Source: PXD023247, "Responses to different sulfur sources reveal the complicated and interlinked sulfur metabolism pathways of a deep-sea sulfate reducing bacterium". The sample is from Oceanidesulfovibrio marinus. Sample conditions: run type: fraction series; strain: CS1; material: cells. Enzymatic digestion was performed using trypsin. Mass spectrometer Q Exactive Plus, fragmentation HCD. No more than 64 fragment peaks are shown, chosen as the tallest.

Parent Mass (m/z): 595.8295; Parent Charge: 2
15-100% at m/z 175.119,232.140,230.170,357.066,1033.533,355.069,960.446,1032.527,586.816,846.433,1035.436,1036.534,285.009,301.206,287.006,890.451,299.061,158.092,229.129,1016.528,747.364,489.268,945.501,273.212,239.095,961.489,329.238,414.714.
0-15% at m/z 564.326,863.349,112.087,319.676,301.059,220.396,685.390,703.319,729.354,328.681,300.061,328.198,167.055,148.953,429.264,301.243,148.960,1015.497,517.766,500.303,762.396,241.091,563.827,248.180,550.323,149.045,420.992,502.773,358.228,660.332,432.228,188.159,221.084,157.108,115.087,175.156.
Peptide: [TMT6plex]-AGAAC[Carbamidomethyl]SVVAR (0.99)
Calculated mass: 1189.6440 Da; Share of listed intensity explained: 34%; Protein match: diguanylate cyclase (DQK91_20835, A0A6P1ZAX4); Residues: 64-73; Taxon: Oceanidesulfovibrio marinus
Identified fragments: y(1) 175.119, y(7) 762.396, y(9) 890.451, b(1) 301.206, b(2) 358.228, b(3) 429.264, b(4) 500.303, b(5) 660.332, b(6) 747.364, b(7) 846.433, b(8) 945.501, y(1)-18 157.108, y(1)-17 158.092, y(2)-17 229.129, y(3)-17 328.198, b(6)-18 729.354, a(1) 273.212, imm R-17 112.087, intact tag 230.170
Probably mixed in: [TMT6plex]-VC[Carbamidomethyl]PVC[Carbamidomethyl]DGR [z=2] - y(2) 232.140, b(2) 489.268, b(4) 685.390, y(6) 703.319, y(7) 863.349, b(6) 960.446